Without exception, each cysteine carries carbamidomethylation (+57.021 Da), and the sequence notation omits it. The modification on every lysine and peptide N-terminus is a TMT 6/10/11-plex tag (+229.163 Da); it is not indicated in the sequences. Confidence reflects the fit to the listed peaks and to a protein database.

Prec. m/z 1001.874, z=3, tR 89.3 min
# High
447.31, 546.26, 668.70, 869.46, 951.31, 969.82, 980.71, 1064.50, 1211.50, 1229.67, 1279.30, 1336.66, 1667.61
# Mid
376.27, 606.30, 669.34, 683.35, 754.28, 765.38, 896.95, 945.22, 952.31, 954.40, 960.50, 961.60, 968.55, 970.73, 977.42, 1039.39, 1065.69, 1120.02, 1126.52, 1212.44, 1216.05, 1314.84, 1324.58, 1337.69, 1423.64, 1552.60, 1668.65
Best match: AVYSDADIFLLDDPLSAVDAHVAK, near certain
Theoretical neutral mass: 3002.6006 Da; Intensity explained: 74%; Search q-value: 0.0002
Annotated peaks: y1+ (376.27); y2+ (447.31); y3+ (546.26); y4+ (683.35); y5+ (754.28); y6+ (869.46); y7+ (968.55); y8+ (1039.39); y9+ (1126.52); y11+ (1336.66); y11++ (668.70); y15++ (896.95); y19++ (1120.02); b5+ (765.38); b7+ (951.31); b8+ (1064.50); b9+ (1211.50); b9++ (606.30); b10+ (1324.58); b12+ (1552.60); b13+ (1667.61); b21++ (1229.67); b22++ (1279.30); b23++ (1314.84); b7+ iso1 (952.31); b8+ iso1 (1065.69); b9+ iso1 (1212.44); y11+ iso1 (1337.69); b13+ iso1 (1668.65)

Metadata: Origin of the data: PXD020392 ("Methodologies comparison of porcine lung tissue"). In terms of species, the sample is from Sus scrofa domesticus. Sample details: material: lung tissue; tmt mix: control and hydrogen sulfide inhalation lung samples; fraction: fraction 4. Proteolysis was carried out with trypsin. Spectra were recorded on Orbitrap Fusion Lumos using CID fragmentation. Fragment masses are of low resolution, good to about 0.5 m/z.